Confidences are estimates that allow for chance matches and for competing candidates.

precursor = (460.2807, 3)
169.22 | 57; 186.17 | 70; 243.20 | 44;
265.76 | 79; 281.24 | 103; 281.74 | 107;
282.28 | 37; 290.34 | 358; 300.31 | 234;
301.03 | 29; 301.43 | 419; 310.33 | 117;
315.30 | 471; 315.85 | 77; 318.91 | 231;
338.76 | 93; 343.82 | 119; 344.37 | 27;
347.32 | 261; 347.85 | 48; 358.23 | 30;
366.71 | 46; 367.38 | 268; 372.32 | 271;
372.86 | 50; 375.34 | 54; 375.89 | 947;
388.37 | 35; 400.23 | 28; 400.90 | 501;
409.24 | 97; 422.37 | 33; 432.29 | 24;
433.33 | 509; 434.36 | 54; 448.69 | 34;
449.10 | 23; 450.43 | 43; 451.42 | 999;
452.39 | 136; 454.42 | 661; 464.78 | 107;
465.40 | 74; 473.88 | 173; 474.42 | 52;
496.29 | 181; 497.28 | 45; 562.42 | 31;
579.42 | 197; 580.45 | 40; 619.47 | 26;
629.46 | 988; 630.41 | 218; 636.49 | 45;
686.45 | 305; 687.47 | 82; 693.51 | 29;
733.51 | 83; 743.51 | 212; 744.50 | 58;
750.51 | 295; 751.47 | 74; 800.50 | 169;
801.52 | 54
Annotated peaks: 451.42 -> y1; 579.42 -> y2; 290.34 -> y2(2+); 636.49 -> y3; 318.91 -> y3(2+); 693.51 -> y4; 347.32 -> y4(2+); 750.51 -> y5; 375.89 -> y5(2+); 473.88 -> y7(2+); 433.33 -> b1; 629.46 -> b3; 315.30 -> b3(2+); 686.45 -> b4; 343.82 -> b4(2+); 743.51 -> b5; 372.32 -> b5(2+); 800.50 -> b6; 400.90 -> b6(2+); 464.78 -> b7(2+); 562.42 -> y2-NH3; 619.47 -> y3-NH3; 733.51 -> y5-NH3; 454.42 -> precursor-H2O(3+); 452.39 -> y1 M+1; 580.45 -> y2 M+1; 630.41 -> b3 M+1; 687.47 -> b4 M+1; 744.50 -> b5 M+1; 751.47 -> y5 M+1; 801.52 -> b6 M+1
Assignment: [+304.2071]-QPVGGGQK[+304.2071], firm
Modifications: a TMTpro tag on the N-terminus and a TMTpro tag on K8; Mass error: -1.6 ppm; Share of listed intensity explained: 76%; Bonds covered: 6 of 7; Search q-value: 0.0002; Taxon: Homo sapiens; Observed mass: 1377.820 Da; Order not fixed by the main ion series: P2-V3

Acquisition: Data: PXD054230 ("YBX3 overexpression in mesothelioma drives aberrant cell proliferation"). Source organism: Homo sapiens. Sample conditions: material: cultured cells; extract: OOPS interface (RNA-bound proteins); mixed conditions: mesothelioma patient-derived cell lines 7T, 8T, 13T and healthy primary control cells. Peptides were generated by digestion with trypsin. Mass spectrometer: Orbitrap Fusion Lumos. Fragmentation method: CID. Fragment m/z values are accurate only to about 0.5.